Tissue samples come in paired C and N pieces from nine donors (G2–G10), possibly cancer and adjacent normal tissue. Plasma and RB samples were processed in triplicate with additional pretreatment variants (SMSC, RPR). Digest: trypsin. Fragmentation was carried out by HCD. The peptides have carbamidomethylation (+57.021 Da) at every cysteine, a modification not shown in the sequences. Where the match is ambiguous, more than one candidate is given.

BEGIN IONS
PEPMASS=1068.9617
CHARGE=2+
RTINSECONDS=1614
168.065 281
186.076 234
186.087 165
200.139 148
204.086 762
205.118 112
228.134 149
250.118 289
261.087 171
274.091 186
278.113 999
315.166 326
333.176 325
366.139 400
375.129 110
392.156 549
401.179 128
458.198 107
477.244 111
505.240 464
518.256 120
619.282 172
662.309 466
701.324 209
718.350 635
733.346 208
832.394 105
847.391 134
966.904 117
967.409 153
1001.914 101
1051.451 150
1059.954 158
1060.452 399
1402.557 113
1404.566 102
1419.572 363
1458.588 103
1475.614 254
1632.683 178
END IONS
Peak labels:
315.17 → y3-H2O
333.18 → y3
662.31 → y6
733.35 → y7
832.39 → y8
1059.95 → parent-H2O^2
1060.45 → parent-NH3^2
1404.57 → b13
1458.59 → b14-NH3
1475.61 → b14
Likeliest peptide: DNETDQGSNSEKVAEEAGEK
Match confidence: possible, 60%
Neutral mass: 2135.909 Da